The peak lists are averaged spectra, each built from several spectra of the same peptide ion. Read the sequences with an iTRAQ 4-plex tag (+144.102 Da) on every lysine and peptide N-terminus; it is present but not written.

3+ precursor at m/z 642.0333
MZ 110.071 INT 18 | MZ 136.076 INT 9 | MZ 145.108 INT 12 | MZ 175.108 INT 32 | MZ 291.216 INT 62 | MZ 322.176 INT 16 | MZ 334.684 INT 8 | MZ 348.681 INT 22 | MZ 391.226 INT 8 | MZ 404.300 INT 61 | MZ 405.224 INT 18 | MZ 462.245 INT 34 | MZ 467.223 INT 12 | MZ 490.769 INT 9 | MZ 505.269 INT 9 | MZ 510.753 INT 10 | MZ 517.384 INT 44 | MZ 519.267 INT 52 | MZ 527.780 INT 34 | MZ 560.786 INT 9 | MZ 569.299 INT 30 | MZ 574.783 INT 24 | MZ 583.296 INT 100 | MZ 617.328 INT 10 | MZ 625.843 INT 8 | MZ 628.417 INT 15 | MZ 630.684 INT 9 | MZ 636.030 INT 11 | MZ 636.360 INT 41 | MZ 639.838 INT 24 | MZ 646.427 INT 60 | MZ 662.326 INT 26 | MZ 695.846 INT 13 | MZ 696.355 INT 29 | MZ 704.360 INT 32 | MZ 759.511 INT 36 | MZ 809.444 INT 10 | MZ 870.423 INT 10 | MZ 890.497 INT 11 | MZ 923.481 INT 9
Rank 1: EREHLNNQLEILK
How sure: firm
Modifications: only the fixed ones; Molecular formula: C78[13C]6H142N24[15N]2O25; Intensity explained: 74%; Bonds covered: 9 of 12
Peaks accounted for:
y_1+	291.216
y_2+	404.300
y_3+	517.384
y_4+	646.427
y_5+	759.511
b_4+	696.355
b_4++	348.681
b_5+	809.444
b_5++	405.224
b_6+	923.481
b_6++	462.245
b_7++	519.267
b_8++	583.296
b_9++	639.838
b_10++	704.360
y_4-H2O+	628.417
b_7-NH3++	510.753
b_8-NH3++	574.783
b_10-NH3++	695.846
prec-H2O+++	636.030
prec-NH3+++	636.360
Imm-H	110.071
tag ion	145.108

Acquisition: The biological material was derived from Plasmodium falciparum. Precursors were fragmented using HCD.